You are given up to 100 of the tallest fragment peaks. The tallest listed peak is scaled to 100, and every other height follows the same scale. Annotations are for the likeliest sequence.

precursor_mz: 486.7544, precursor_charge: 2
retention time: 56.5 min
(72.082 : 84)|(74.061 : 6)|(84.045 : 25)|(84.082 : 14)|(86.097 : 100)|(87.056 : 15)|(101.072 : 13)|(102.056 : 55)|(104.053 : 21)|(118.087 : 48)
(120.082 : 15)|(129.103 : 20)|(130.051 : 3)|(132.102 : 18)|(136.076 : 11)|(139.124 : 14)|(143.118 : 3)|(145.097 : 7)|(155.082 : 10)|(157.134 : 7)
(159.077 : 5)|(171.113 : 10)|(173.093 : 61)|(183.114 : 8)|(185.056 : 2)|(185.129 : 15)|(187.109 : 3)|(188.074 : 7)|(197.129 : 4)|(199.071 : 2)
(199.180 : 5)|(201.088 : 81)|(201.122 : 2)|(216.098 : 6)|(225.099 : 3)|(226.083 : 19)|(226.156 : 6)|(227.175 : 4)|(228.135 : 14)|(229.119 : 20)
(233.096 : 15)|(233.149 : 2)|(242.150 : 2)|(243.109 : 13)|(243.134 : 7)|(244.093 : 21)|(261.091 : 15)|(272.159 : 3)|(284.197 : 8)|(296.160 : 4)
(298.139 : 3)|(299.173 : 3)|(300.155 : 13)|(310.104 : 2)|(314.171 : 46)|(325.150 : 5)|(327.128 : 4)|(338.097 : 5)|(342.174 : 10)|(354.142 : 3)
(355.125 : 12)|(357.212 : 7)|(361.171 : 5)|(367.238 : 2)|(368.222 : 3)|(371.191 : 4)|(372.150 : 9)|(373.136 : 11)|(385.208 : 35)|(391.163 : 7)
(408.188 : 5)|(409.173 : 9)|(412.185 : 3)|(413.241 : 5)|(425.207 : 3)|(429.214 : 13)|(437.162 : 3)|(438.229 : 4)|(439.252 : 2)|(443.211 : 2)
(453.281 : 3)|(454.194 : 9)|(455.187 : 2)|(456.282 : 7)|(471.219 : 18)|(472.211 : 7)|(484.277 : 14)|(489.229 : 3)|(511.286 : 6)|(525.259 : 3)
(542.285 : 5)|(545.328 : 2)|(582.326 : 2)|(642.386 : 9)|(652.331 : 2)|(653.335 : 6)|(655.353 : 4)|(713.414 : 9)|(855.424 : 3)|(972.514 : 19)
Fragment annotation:
| m/z | ion |
|---|---|
| 118.09 | y1 |
| 361.17 | y3 |
| 489.23 | y4 |
| 201.09 | b2 |
| 314.17 | b3 |
| 385.21 | b4 |
| 484.28 | b5 |
| 855.42 | b8 |
| 229.12 | y2-18 |
| 471.22 | y4-18 |
| 472.21 | y4-17 |
| 296.16 | b3-18 |
| 173.09 | a2 |
| 357.21 | a4 |
| 456.28 | a5 |
| 143.12 | AV-28 internal |
| 157.13 | LA-28 internal |
| 171.11 | AV internal |
| 185.13 | LA internal |
| 216.10 | NE-28 internal |
| 226.08 | NE-18 internal |
| 228.14 | VQ internal |
| 243.11 | QN internal |
| 243.13 | EL internal |
| 244.09 | NE internal |
| 284.20 | LAV internal |
| 299.17 | AVQ internal |
| 354.14 | QNE-18 internal |
| 372.15 | QNE internal |
| 413.24 | ELAV internal |
| 72.08 | imm(V) |
| 84.05 | imm(E-18) |
| 86.10 | imm(L/I) |
| 87.06 | imm(N) |
| 101.07 | imm(Q) |
| 102.06 | imm(E) |
Proposed sequence: AELAVQNEV (0.99)
PTMs: none
Elemental formula: C41H69N11O16
Theoretical neutral mass: 971.4924 Da
Share of listed intensity explained: 64%
Protein's organism: Homo sapiens
Measured neutral mass: 971.494 Da
Order not fixed by the main ion series: A1-E2, N7-E8

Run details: The sample derives from Homo sapiens. Conditions of this sample: extract: MHC class I immunoprecipitated peptides. No digest: the peptides were measured without adding a protease. Acquisition was done on orbitrap.